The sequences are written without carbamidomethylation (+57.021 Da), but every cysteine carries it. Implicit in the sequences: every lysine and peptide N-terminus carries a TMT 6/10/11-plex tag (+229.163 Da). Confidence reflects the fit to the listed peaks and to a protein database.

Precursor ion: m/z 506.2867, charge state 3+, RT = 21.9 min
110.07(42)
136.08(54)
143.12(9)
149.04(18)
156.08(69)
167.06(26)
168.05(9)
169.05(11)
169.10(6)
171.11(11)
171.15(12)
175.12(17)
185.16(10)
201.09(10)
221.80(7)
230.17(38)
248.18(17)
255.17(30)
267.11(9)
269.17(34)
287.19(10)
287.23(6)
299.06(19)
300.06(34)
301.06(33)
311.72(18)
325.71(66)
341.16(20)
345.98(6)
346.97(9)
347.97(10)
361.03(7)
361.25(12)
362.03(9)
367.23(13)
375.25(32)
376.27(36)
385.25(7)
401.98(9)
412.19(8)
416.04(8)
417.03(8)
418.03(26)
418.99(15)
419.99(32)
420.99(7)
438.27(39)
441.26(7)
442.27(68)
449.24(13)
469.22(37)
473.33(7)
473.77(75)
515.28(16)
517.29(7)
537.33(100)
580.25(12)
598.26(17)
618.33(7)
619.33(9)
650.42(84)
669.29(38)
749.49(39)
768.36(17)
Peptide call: HAVIVVAEGAGQH
Probability correct: 99%
Lower-ranked matches: none close
Monoisotopic mass: 1515.8361 Da
Mass error: +1.5 ppm
Matched intensity: 50%
Cleavages seen: 11 of 12
Organism: Oceanidesulfovibrio marinus
Precursor neutral mass: 1515.838 Da
Peak identities: [(537.33, "b3"), (650.42, "b4"), (156.08, "y1"), (325.71, "b4²⁺"), (110.07, "immonium H"), (749.49, "b5"), (438.27, "b2"), (230.17, "whole tag"), (669.29, "y7"), (469.22, "y5"), (269.17, "b3²⁺"), (375.25, "b5²⁺"), (341.16, "y3"), (768.36, "y8"), (598.26, "y6"), (367.23, "b1"), (580.25, "y6-H2O"), (171.11, "internal AV"), (201.09, "internal AE"), (267.11, "y2-NH3"), (143.12, "internal AV-CO"), (412.19, "y4")]

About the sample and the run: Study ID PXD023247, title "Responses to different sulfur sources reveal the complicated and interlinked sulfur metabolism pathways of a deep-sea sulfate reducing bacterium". Organism of origin: Oceanidesulfovibrio marinus. The protease used was trypsin. The measurements used Q Exactive Plus as the mass spectrometer and HCD for fragmentation.